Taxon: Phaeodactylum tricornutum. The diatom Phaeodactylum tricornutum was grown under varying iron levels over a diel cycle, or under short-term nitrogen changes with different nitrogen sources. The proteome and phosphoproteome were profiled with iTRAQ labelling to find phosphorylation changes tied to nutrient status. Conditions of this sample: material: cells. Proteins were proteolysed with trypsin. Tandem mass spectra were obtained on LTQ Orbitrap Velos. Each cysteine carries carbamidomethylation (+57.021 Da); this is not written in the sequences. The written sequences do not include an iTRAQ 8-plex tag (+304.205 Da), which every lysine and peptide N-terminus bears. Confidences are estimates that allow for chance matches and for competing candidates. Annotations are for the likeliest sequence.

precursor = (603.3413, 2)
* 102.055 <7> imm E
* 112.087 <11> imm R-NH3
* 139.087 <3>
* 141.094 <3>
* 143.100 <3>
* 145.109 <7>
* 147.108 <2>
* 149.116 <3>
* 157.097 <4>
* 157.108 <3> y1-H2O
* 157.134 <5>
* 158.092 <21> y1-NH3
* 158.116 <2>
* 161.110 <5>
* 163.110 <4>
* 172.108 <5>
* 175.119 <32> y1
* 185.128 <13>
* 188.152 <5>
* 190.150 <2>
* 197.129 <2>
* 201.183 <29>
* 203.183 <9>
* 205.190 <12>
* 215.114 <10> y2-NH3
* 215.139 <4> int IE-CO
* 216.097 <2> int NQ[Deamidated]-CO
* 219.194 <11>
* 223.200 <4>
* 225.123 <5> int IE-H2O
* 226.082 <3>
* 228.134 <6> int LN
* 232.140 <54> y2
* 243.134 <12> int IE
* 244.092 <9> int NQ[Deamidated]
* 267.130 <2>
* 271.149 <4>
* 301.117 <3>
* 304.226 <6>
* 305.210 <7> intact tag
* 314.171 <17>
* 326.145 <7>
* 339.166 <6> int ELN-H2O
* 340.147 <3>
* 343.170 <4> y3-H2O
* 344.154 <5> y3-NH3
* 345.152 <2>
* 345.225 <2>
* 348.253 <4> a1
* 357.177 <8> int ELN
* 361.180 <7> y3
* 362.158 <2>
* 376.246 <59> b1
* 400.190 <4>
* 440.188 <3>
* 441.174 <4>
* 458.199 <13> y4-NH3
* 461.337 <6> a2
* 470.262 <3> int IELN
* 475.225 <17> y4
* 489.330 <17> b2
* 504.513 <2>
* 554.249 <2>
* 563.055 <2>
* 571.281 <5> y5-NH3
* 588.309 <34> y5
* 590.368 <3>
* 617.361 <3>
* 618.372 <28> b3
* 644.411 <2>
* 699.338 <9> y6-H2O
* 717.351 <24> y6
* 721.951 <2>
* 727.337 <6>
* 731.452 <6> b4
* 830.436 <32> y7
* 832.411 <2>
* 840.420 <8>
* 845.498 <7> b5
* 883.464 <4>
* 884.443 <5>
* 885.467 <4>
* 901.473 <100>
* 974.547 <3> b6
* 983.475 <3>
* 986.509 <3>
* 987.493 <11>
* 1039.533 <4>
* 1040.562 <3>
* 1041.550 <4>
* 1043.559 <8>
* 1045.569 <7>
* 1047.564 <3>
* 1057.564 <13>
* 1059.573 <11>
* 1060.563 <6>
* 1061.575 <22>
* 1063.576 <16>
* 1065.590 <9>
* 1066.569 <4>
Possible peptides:
* AIELNQ[Deamidated]GR: 0.99
Theoretical neutral mass: 1204.6719 Da; Error: -3.2 ppm; Share of listed intensity explained: 51%; Observed mass: 1204.668 Da